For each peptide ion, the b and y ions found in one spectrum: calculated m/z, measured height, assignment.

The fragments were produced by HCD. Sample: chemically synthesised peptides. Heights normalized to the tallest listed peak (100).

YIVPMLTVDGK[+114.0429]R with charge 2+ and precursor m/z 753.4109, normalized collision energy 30
175.119,3 <y1>
277.155,69 <b2>
376.223,6 <b3>
451.756,2 <y7++>
474.278,17 <y3>
565.803,69 <y9++>
589.305,10 <y4>
615.337,22 <y10++>
688.374,11 <y5>
789.421,23 <y6>
902.505,22 <y7>
1032.543,2 <b9>
1033.546,11 <y8>
1130.599,100 <y9>
1229.667,10 <y10>

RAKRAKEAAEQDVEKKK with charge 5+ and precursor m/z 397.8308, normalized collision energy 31
147.113,66 <y1>
237.829,18 <b6+++>
275.208,48 <y2>
280.844,32 <b7+++>
304.523,48 <b8+++>
316.211,31 <y5++>
328.202,45 <b9+++>
356.240,65 <b3>
371.216,48 <b10+++>
373.724,11 <y6++>
403.303,51 <y3>
413.902,31 <b11+++>
420.762,55 <b7++>
452.244,93 <b12+++>
456.280,48 <b8++>
491.799,84 <b9++>
502.275,14 <y8++>
532.345,65 <y4>
537.793,26 <y9++>
556.320,100 <b10++>
620.349,22 <b11++>
631.414,19 <y5>
677.863,46 <b12++>
746.441,15 <y6>

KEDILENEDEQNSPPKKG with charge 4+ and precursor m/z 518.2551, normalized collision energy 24
204.134,4 <y2>
258.145,5 <b2>
263.671,3 <y5++>
300.174,8 <b5++>
307.187,2 <y6++>
364.208,4 <y7++>
364.695,10 <b6++>
367.184,2 <y10+++>
373.172,3 <b3>
410.198,2 <y11+++>
421.716,4 <b7++>
428.238,11 <y8++>
429.282,3 <y4>
448.213,14 <y12+++>
486.256,100 <b4>
491.227,6 <y13+++>
492.759,24 <y9++>
526.335,12 <y5>
528.922,4 <y14+++>
550.273,83 <y10++>
599.340,59 <b5>
613.367,2 <y6>
614.794,37 <y11++>
671.815,75 <y12++>
736.337,29 <y13++>
792.879,1 <y14++>
842.425,9 <b7>
855.468,1 <y8>